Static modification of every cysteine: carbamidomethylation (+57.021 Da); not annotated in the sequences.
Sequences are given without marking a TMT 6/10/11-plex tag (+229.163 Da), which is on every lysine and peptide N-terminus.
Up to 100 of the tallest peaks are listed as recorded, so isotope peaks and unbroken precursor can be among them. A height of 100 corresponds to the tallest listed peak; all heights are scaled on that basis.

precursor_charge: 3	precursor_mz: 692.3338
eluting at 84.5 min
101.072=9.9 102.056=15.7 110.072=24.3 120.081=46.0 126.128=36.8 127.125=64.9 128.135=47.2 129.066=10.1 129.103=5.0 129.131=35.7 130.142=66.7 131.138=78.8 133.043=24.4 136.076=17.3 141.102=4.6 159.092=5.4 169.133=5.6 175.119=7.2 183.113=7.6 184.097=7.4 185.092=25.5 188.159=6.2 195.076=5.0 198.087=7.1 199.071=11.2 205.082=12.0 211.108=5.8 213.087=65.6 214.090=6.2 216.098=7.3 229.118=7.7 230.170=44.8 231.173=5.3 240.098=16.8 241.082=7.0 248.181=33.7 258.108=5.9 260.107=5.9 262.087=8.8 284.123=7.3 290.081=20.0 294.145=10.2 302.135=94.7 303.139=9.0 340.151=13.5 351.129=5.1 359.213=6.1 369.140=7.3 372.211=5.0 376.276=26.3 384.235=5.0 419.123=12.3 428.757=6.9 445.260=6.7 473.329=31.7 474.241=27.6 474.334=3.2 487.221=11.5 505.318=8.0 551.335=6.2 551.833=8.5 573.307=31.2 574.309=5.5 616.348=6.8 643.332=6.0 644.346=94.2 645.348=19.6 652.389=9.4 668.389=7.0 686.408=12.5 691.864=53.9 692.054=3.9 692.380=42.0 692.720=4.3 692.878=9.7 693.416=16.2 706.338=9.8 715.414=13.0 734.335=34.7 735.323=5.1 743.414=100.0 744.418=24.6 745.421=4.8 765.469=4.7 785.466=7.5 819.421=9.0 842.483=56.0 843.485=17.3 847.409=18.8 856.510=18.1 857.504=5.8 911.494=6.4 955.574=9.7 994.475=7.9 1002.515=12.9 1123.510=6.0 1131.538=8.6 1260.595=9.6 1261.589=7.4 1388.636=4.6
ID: EDVAVVCEEQQSGLPDA
Probability correct: 0.99
Mods: only the fixed ones
Precursor error: +3.3 ppm
Share of listed intensity explained: 54%
Backbone bonds with an ion: 10 of 16
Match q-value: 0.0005
Protein: SRCR domain-containing protein (PRSS12, A0ABI7X105)
Measured neutral mass: 2073.980 Da
Residues whose order the peaks leave open: Q10-L14, D16-A17
Marked peaks: immonium Q = 101.072, immonium E = 102.056, reporter ion = 126.128, reporter ion = 127.125, reporter ion = 128.135, reporter ion = 129.131, reporter ion = 130.142, reporter ion = 131.138, immonium C(cam) = 133.043, y2 = 205.082, whole tag = 230.170, whole tag isotope = 231.173, y3-H2O = 284.123, y3 = 302.135, y3 isotope = 303.139, b1 = 359.213, internal CEE = 419.123, b2 = 474.241, b3 = 573.307, b3 isotope = 574.309, a4 = 616.348, b4 = 644.346, b4 isotope = 645.348, a5 = 715.414, b5 = 743.414, b5 isotope = 744.418, b5 2nd isotope = 745.421, b6 = 842.483, b6 isotope = 843.485, b7 = 1002.515, b9 = 1260.595, b9 isotope = 1261.589

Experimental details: The material is from Felis catus. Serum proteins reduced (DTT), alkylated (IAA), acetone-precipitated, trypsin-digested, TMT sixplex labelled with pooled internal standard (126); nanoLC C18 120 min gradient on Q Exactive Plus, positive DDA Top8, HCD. Proteins were cut into peptides with trypsin.